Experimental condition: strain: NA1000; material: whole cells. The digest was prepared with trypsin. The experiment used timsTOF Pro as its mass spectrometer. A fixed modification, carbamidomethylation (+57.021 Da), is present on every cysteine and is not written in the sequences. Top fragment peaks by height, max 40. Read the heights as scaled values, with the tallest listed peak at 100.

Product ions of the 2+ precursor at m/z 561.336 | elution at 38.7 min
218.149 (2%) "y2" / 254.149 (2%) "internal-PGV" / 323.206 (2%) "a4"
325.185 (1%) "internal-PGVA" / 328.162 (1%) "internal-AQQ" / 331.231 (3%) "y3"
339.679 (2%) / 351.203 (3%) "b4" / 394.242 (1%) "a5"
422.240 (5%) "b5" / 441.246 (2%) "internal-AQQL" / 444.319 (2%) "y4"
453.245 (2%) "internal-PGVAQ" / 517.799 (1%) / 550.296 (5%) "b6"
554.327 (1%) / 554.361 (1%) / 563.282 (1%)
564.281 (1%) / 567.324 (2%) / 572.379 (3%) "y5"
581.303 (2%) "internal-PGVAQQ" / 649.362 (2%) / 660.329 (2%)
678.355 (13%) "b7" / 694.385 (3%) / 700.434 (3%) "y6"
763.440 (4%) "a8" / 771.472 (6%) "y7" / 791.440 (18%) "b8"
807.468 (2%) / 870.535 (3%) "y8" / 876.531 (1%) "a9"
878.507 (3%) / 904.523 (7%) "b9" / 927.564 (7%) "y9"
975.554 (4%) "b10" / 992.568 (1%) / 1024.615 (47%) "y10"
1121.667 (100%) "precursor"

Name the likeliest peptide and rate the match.
PPGVAQQLLAK (confidence 0.99)